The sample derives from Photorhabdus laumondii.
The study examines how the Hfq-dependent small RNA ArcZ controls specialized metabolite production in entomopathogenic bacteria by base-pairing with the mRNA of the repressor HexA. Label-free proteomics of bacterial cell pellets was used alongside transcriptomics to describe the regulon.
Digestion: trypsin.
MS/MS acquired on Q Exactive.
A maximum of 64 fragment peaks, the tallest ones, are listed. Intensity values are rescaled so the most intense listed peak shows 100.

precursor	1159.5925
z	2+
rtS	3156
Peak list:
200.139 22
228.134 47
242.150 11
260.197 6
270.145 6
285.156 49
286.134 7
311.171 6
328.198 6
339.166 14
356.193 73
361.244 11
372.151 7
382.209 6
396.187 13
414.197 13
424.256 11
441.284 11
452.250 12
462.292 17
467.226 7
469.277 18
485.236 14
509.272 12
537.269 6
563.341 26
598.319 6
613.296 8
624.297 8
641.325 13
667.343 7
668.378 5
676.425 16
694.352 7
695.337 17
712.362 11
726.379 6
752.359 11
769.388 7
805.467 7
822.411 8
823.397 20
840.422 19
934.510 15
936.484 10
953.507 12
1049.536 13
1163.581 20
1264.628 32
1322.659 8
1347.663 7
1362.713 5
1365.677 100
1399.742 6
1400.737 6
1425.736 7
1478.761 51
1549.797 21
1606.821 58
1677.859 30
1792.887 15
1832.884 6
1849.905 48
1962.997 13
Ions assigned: y2 +IK = 260.197, y3 +T = 361.244, y4 +T = 462.292, y5 +T = 563.341, y6 +L = 676.425, y7 +E = 805.467, y8 +E = 934.510, y9 +D = 1049.536, y10 +N = 1163.581, y11 +T = 1264.628, y12 +T = 1365.677, y13 +I = 1478.761, y14 +A = 1549.797, y15 +G = 1606.821, y16 +A = 1677.859, y17 +D = 1792.887, y18 +G = 1849.905, y19 +L = 1962.997, b2 +NL = 228.134, b3 +G = 285.156, b4 +A = 356.193, b5 +L = 469.277, b7 +GD = 641.325, b8 +A = 712.362, b9 +G = 769.388, b10 +A = 840.422, b11 +I = 953.507, y12-H2O = 1347.663, y18-NH3 = 1832.884, b4-NH3 = 339.166, b5-NH3 = 452.250, b6-NH3 = 509.272, b7-NH3 = 624.297, b8-H2O = 694.352, b8-NH3 = 695.337, b9-NH3 = 752.359, b10-H2O = 822.411, b10-NH3 = 823.397, b11-NH3 = 936.484, a2 = 200.139, a4 = 328.198, a5 = 441.284, int LGA = 242.150
Putative peptide: NLGALGDAGAITTNDEELTTTIK
Assignment confidence: 99%
Other possibilities: nothing close
Modified residues: none; Molecular formula: C97H164N26O39; Precursor mass error: +2.4 ppm; Cleavages seen: 20 of 22; Order not fixed by the main ion series: N1-L2, I22-K23